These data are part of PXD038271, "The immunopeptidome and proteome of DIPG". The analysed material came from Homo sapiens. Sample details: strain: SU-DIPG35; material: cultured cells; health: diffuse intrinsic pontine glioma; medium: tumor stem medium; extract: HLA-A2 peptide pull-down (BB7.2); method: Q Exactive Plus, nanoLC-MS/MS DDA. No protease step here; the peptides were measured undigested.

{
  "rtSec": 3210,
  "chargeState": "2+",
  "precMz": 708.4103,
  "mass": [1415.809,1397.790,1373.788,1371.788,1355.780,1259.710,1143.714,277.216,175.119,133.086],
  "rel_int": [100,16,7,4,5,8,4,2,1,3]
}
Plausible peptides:
1) (ac)-TERRVPFSLLR | 0.60
Observed mass: 1414.806 Da
Matched peaks:
1415.809 precursor
1143.714 y9
175.119 y1